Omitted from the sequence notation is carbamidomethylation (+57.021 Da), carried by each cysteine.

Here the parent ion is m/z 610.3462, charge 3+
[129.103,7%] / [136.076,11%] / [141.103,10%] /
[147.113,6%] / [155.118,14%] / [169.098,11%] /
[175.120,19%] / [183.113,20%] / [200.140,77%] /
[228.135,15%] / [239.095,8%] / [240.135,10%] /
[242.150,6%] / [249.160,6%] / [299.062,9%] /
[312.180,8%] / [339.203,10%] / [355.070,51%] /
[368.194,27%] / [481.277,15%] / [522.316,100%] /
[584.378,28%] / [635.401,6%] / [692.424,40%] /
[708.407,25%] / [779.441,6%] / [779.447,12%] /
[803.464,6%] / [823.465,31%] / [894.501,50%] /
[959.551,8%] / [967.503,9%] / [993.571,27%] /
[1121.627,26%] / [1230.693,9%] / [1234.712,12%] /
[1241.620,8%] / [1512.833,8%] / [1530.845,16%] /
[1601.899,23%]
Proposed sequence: NLPAAQLQVAMGIPLHR - secure
Error: +1.4 ppm
Matched intensity: 68%
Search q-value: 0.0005
Measured neutral mass: 1828.017 Da
Peak identities: 141.103 PA-CO internal, 169.098 PA internal, 175.120 y1+, 200.140 a2+, 228.135 b2+, 240.135 PAA internal, 242.150 QL internal, 312.180 y2+, 368.194 PAAQ internal, 481.277 PAAQL internal, 522.316 y4+, 635.401 y5+, 692.424 y6+, 708.407 b7+, 823.465 y7+, 894.501 y8+, 993.571 y9+, 1121.627 y10+, 1234.712 y11+, 1601.899 y15+

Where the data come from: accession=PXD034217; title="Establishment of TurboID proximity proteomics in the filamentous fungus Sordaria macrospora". Sampled organism(s): Sordaria macrospora. The study establishes TurboID-based proximity labeling (BioID) in the filamentous fungus Sordaria macrospora, using the STRIPAK complex interactor SCI1 as bait. Four biological replicates of a deletion strain complemented with SCI1-TurboID and four of a control strain expressing free TurboID were biotin-boosted, and biotinylated proteins were affinity-enriched and quantified label-free. Protease for the digest: trypsin. The instrument in this experiment was Q Exactive HF. The software merged each recognised isotope cluster into one peak at charge 1.